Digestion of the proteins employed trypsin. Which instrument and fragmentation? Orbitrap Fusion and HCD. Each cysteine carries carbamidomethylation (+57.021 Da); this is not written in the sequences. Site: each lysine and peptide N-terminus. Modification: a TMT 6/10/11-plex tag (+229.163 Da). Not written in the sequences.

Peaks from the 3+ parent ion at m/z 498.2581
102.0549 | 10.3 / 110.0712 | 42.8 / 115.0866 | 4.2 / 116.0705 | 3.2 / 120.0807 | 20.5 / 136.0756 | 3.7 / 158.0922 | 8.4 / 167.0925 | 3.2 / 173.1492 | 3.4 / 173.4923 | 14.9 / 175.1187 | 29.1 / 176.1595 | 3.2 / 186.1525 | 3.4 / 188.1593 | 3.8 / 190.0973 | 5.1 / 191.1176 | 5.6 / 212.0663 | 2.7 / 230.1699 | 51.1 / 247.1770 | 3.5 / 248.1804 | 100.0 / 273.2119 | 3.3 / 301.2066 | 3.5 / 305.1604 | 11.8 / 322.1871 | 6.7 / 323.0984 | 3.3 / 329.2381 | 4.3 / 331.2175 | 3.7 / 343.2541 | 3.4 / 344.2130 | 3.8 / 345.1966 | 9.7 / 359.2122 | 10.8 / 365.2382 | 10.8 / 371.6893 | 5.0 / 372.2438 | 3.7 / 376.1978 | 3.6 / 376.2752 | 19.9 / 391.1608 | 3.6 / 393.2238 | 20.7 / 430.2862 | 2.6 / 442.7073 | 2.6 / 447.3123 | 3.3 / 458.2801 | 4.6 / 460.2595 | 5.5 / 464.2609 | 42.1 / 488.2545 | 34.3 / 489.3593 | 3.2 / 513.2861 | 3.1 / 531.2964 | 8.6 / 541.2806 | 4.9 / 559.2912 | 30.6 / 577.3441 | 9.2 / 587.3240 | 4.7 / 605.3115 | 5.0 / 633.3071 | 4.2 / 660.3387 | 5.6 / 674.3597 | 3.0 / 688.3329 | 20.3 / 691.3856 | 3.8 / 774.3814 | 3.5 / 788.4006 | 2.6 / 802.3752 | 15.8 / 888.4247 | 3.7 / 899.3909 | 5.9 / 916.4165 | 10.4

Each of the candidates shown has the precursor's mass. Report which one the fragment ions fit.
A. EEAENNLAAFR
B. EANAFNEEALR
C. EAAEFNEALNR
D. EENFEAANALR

A = EEAENNLAAFR. Count of matched b and y ions: 12 for A, 2 for B, 2 for C and 3 for D.

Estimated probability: 99%
Fragment assignments: 175.1187: y1, 322.1871: y2, 393.2238: y3, 464.2609: y4, 577.3441: y5, 691.3856: y6, 359.2122: b1, 488.2545: b2, 559.2912: b3, 688.3329: b4, 802.3752: b5, 916.4165: b6, 158.0922: y1-NH3, 305.1604: y2-NH3, 376.1978: y3-NH3, 674.3597: y6-NH3, 788.4006: y7-NH3, 541.2806: b3-H2O, 899.3909: b6-NH3, 331.2175: a1, 460.2595: a2, 531.2964: a3, 660.3387: a4, 774.3814: a5, 888.4247: a6, 102.0549: immonium E, 120.0807: immonium F, 230.1699: whole tag